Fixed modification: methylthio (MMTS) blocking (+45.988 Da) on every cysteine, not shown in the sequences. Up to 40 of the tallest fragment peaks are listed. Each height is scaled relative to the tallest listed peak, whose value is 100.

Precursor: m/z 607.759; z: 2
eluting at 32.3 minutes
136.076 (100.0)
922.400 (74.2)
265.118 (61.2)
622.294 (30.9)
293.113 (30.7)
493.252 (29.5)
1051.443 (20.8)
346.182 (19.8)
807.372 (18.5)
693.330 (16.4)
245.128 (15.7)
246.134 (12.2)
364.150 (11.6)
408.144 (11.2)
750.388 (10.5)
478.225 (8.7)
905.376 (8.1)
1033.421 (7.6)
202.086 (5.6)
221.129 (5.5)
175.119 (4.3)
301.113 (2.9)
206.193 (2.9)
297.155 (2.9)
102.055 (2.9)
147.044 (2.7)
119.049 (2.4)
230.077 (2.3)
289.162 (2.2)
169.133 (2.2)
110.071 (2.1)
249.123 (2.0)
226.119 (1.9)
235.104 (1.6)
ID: YEDNAEFGNR
Estimated confidence: 0.99
Close rivals: none close
PTMs: none
Chemical formula: C51H71N15O20
Intensity explained: 82%
Backbone bonds with an ion: 9 of 9
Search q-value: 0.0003
Measured neutral mass: 1213.503 Da
Order not shown by the fragments: none
Fragment matches: 175.119 -> y1 +R, 289.162 -> y2 +N, 346.182 -> y3 +G, 493.252 -> y4 +F, 622.294 -> y5 +E, 693.330 -> y6 +A, 807.372 -> y7 +N, 922.400 -> y8 +D, 1051.443 -> y9 +E, 293.113 -> b2 +YE, 408.144 -> b3 +D, 905.376 -> y8-NH3, 265.118 -> a2, 230.077 -> internal DN, 301.113 -> internal DNA, 102.055 -> Imm-E, 136.076 -> Imm-Y

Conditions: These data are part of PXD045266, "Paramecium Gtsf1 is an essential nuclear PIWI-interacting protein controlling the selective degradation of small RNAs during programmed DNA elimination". The sample was obtained from Paramecium triaurelia. Conditions of this sample: strain: 51; material: whole cells; time: about 1.5 h before onset of autogamy; extract: anti-FLAG immunoprecipitation. Digestion: trypsin. The instrument was LTQ Orbitrap Elite.